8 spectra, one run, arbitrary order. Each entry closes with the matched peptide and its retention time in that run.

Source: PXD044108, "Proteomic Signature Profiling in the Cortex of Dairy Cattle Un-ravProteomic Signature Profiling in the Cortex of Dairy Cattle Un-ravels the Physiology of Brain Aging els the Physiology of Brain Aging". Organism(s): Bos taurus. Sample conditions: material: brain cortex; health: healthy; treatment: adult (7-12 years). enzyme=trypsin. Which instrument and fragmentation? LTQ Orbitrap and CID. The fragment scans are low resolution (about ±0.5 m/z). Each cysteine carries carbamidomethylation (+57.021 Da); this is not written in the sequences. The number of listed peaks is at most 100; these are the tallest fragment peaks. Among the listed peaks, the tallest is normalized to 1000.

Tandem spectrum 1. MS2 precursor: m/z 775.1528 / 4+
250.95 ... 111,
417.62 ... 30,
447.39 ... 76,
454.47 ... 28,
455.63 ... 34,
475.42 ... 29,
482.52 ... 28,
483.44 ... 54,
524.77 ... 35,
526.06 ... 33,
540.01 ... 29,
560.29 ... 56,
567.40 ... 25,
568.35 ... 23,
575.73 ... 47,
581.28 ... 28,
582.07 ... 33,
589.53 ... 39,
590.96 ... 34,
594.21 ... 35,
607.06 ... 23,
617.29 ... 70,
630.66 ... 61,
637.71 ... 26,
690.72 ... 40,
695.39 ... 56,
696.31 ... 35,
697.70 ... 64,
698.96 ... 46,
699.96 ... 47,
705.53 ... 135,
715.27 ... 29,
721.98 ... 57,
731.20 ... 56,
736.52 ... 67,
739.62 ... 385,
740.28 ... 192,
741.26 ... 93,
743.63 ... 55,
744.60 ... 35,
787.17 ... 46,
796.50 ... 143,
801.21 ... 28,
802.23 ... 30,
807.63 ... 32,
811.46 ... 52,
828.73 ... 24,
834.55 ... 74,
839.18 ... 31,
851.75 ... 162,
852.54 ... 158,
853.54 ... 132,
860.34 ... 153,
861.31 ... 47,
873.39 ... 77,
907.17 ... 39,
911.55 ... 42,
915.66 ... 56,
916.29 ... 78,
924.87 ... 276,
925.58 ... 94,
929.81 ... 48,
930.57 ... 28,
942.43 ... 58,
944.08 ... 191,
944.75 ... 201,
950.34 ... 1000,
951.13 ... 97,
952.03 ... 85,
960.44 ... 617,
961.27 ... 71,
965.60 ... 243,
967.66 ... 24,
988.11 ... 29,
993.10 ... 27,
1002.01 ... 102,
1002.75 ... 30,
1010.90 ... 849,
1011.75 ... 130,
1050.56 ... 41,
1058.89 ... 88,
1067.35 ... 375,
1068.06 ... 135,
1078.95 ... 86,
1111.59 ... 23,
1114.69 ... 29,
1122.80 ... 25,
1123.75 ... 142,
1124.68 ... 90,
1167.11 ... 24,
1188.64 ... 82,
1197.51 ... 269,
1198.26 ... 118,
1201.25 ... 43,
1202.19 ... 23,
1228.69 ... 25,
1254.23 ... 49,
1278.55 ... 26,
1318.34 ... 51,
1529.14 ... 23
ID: HIPDEIFLLTAEQIAQEVSEHHLSQGR, 0.99
Fragment matches:
ion	m/z
y4+	447.39
y5+ +L	560.29
y9+	1050.56
y11+ +EV	1278.55
y13++ +AQ	739.62
y15++ +QI	860.34
y16++ +E	924.87
y17++ +A	960.44
y18++ +T	1010.90
y19++ +L	1067.35
y21++ +FL	1197.51
y23++ +EI	1318.34
b6+	705.53
b8+ +FL	965.60
b19++	1068.06
b21++ +EH	1201.25
y20++ or b20-H2O++	1123.75
Elution time: 168.8 minutes

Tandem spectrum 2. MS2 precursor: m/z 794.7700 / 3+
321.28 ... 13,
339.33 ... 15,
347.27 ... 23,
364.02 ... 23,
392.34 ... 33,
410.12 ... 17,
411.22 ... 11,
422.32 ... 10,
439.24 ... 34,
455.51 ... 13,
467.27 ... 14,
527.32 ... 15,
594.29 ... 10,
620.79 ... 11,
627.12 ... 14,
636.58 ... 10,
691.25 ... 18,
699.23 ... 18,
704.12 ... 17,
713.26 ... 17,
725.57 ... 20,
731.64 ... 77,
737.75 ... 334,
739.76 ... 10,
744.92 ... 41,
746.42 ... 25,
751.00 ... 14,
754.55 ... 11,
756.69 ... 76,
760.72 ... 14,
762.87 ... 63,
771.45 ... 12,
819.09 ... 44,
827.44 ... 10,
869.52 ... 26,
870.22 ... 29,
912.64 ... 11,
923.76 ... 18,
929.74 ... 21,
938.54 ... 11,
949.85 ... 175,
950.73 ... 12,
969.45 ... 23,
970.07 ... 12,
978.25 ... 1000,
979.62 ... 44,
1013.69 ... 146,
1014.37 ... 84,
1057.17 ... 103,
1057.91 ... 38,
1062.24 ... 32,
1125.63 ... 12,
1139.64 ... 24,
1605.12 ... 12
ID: DGPSAGCTIVTALLSLALDRPVR, 0.99
Fragment matches:
ion	m/z
y10+	1139.64
y14++	762.87
y15++ +I	819.09
y16++ +T	869.52
y17++ +C	949.85
y18++ +G	978.25
y19++ +A	1013.69
y20++ +S	1057.17
y21+++ +P	737.75
y22+++ +G	756.69
b8+	746.42
Elution time: 178.3 minutes

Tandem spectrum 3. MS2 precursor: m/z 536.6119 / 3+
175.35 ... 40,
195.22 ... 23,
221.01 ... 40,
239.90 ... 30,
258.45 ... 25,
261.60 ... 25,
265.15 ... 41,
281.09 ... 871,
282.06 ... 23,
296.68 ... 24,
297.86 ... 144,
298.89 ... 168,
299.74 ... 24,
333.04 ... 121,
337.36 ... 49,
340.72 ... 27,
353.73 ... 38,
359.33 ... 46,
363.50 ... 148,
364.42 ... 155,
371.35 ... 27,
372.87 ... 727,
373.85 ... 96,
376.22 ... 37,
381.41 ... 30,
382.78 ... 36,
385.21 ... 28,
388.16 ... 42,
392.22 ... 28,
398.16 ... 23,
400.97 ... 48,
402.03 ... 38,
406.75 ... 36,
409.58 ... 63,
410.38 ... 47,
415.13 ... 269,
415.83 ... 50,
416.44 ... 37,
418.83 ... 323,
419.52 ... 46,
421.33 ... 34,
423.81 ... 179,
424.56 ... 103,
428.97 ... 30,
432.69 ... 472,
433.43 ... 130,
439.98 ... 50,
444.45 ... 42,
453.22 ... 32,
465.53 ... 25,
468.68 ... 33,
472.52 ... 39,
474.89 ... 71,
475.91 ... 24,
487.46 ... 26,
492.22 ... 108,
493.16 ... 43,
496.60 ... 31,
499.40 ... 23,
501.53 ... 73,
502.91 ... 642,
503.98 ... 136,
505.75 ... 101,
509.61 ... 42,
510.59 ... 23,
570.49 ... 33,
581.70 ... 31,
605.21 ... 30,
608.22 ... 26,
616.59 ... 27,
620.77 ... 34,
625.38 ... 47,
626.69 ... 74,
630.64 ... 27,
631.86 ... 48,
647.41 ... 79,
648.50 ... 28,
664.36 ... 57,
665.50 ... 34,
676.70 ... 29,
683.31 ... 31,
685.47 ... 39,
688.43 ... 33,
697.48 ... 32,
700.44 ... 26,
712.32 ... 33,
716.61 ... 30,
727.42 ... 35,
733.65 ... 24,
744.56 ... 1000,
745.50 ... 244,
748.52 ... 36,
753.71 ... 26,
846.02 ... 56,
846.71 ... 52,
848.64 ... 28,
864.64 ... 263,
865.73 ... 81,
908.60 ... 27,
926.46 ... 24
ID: THKPAESIPNTQER, 0.95
Fragment matches:
ion	m/z
y1+ +R	175.35
y6+	744.56
y6++	372.87
b6++	333.04
b8+ +SI	864.64
b8-H2O++	423.81
b8++ or y3+	432.69
y6+ M+1	745.50
b8+ M+1	865.73
Elution time: 41.7 minutes

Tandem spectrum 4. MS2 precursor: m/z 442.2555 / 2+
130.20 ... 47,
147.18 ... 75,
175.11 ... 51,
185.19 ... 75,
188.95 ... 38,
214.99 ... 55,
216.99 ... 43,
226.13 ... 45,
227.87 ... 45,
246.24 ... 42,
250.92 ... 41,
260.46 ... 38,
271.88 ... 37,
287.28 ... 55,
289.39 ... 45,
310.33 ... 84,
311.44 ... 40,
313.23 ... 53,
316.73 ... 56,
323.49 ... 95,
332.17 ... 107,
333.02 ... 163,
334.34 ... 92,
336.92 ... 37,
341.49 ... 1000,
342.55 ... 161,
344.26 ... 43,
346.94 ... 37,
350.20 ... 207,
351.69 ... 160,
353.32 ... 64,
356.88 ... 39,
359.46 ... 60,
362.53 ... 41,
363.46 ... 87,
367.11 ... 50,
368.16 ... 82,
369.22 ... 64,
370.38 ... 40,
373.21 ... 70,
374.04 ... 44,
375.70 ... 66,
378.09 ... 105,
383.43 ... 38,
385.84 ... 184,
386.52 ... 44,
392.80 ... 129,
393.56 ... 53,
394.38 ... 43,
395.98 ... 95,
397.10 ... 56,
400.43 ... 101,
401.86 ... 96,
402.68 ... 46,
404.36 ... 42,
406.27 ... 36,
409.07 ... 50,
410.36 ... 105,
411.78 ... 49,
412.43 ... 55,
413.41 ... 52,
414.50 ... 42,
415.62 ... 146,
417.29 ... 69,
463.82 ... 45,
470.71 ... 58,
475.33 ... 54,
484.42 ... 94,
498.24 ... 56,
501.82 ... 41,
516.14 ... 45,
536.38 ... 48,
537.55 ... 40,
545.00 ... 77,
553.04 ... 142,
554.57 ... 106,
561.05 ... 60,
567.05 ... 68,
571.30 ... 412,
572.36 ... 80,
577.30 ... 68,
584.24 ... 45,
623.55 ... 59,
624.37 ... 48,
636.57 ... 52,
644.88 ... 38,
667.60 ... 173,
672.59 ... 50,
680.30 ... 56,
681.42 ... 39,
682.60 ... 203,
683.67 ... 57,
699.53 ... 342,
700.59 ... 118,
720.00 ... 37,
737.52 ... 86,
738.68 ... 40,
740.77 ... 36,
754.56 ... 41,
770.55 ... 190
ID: LAQSTHVK, 0.99
Fragment matches:
ion	m/z
y1+ +K	147.18
y2+ +V	246.24
y4+ +TH	484.42
y5+ +S	571.30
y6+ +Q	699.53
y7+ +A	770.55
y7++	385.84
b2+ +LA	185.19
b3+ +Q	313.23
b4+ +S	400.43
b7+ +THV	737.52
y1-NH3+	130.20
y6-H2O++	341.49
y5+ M+1	572.36
y6+ M+1	700.59
b7+ M+1	738.68
Elution time: 23.5 minutes

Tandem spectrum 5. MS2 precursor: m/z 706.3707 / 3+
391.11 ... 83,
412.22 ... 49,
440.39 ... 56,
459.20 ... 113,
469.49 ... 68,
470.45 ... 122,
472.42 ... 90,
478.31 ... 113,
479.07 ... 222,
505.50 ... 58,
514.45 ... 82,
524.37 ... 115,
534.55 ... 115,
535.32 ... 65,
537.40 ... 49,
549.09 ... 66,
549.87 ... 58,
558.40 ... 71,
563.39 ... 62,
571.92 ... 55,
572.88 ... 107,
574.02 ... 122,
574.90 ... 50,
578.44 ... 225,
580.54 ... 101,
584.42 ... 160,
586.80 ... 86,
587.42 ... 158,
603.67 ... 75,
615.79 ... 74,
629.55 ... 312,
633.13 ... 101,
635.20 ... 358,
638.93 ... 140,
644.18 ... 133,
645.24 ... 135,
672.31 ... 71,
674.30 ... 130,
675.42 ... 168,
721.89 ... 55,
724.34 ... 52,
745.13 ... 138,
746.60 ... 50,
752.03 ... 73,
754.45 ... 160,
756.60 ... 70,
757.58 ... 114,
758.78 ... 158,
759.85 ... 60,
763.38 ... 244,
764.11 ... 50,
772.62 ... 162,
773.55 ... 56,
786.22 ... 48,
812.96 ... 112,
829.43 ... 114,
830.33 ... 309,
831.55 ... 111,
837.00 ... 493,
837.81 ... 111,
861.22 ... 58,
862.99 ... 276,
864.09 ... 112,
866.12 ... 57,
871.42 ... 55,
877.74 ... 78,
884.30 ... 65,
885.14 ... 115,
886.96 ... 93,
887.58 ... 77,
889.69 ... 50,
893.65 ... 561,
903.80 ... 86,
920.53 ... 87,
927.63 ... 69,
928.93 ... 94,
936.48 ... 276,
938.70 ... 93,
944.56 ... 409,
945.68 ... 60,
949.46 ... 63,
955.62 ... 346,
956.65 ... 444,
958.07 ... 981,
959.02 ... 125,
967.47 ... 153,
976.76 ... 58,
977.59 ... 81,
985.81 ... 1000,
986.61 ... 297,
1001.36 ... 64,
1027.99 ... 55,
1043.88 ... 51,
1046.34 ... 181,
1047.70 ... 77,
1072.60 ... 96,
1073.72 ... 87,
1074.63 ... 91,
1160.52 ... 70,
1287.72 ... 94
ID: AIEIFEQIGANTMDNPLLK, 0.99
Fragment matches:
ion	m/z
y4+	470.45
y5+ +N	584.42
y7+ +MD	830.33
y11++	587.42
y14++ +EQI	772.62
y17++ +EIF	967.47
b8+	944.56
b10+ +GA	1072.60
b12+ +NT	1287.72
b18++	985.81
y15-H2O++	837.00
y16-H2O++	893.65
y17-H2O++	958.07
y12++ or b12++	644.18
b8+ M+1	945.68
Elution time: 157.6 minutes

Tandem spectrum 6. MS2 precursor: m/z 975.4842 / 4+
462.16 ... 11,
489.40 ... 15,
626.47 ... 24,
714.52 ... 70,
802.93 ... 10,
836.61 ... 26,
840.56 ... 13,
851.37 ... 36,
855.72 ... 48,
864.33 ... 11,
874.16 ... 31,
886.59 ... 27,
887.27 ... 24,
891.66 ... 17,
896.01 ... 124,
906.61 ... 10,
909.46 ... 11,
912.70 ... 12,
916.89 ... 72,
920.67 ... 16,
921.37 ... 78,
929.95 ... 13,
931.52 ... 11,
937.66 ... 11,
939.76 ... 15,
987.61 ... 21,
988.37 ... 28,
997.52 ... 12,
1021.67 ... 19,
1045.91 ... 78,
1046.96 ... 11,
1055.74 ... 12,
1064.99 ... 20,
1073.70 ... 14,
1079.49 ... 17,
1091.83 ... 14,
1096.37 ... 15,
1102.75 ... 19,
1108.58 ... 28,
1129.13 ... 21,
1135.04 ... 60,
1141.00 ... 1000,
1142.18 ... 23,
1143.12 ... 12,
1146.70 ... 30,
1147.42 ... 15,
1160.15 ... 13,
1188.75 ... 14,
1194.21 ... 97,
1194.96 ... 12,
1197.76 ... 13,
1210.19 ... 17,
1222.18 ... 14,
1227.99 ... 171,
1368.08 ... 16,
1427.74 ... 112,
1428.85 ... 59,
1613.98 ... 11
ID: SMTCPSTGLTEDILTHIGNVASSVPVEDFTIHGGLSR, 0.99
Fragment matches:
ion	m/z
y6+	626.47
y9+ +FTI	987.61
y13+	1427.74
y13++	714.52
y17++	886.59
y22++	1146.70
y25+++ +ILT	874.16
y30+++	1045.91
y32+++ +ST	1108.58
y33+++ +P	1141.00
y34+++ +C	1194.21
y35+++ or b24-H2O++	1227.99
y13+ M+1	1428.85
Elution time: 172.4 minutes

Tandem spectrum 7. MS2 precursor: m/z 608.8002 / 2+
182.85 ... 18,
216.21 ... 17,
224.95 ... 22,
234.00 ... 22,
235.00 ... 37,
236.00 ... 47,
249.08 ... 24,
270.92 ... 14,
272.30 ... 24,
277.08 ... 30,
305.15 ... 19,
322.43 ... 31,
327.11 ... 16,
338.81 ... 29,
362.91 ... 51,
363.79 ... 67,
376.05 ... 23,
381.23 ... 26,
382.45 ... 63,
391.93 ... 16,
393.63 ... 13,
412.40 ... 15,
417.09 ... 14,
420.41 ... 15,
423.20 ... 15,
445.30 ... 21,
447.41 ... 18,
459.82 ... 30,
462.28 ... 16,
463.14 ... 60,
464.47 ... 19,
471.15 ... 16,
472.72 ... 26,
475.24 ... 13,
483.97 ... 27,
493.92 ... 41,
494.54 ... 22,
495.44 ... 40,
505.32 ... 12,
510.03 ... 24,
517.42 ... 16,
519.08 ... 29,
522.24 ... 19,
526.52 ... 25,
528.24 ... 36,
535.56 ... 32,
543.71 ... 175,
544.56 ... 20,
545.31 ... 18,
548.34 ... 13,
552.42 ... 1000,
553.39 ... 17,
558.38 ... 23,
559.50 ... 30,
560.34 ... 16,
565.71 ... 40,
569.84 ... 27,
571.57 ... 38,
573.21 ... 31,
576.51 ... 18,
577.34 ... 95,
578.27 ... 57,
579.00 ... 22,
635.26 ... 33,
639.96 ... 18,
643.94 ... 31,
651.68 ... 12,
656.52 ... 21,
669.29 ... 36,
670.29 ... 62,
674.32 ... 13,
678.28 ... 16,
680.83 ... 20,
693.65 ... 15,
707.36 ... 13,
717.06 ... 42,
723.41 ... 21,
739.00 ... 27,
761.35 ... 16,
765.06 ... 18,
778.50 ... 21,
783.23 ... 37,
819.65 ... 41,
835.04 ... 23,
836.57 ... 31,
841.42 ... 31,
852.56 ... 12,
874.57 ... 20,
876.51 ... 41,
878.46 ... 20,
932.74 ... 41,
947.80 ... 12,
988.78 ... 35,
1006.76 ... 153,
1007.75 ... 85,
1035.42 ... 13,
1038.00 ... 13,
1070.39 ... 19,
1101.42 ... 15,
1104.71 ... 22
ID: LPGGNNSNSAASK, 0.99
Fragment matches:
ion	m/z
y6+	577.34
y8+ +NS	778.50
y11+ +GGN	1006.76
y12++ +P	552.42
b9+	841.42
y5-H2O+	445.30
y12-H2O++ or y12-NH3++	543.71
y11+ M+1	1007.75
Elution time: 30.8 minutes

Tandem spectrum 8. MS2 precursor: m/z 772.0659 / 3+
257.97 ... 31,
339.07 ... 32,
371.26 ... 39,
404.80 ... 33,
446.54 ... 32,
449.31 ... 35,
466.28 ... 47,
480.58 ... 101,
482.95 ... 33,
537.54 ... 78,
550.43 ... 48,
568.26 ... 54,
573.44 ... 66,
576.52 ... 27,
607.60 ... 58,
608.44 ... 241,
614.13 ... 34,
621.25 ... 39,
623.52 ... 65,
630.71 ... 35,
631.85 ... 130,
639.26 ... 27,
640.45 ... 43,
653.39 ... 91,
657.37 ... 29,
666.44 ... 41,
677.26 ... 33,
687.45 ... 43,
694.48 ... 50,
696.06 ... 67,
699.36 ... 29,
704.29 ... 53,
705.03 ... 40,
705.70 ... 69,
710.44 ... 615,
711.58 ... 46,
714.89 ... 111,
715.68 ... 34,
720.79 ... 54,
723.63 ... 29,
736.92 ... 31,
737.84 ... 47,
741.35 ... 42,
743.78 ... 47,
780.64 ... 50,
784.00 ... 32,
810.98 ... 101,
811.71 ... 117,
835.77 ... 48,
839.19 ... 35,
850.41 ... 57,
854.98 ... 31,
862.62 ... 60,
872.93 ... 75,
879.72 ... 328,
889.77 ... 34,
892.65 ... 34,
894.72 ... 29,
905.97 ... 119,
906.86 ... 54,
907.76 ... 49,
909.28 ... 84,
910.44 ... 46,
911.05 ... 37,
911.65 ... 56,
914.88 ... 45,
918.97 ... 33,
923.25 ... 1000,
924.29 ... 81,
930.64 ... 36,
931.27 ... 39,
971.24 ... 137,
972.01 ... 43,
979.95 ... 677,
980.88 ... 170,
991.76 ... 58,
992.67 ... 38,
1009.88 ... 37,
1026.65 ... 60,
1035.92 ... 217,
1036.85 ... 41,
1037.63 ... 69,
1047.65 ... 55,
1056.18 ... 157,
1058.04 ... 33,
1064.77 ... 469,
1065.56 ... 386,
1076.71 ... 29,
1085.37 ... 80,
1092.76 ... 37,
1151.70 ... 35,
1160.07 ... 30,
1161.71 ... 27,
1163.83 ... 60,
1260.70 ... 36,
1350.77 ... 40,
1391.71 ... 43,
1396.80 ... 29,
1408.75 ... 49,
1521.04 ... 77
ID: SVGLISHVLEQNQEGDAAYRK, 0.99
Fragment matches:
ion	m/z
y3+ +YRK	466.28
y4+ +A	537.54
y5+ +A	608.44
y7+ +GD	780.64
y8+ +E	909.28
y9+ +Q	1037.63
y10+ +N	1151.70
y10++	576.52
y11++ +Q	640.45
y12+ +E	1408.75
y12++	705.03
y14++ +VL	810.98
y15++ +H	879.72
y16++ +S	923.25
y17++ +I	979.95
y17+++	653.39
y19++ +GL	1064.77
y19+++	710.44
b7+	694.48
b11+	1163.83
b10+ or y18++	1035.92
y8+ M+1	910.44
Elution time: 98.9 minutes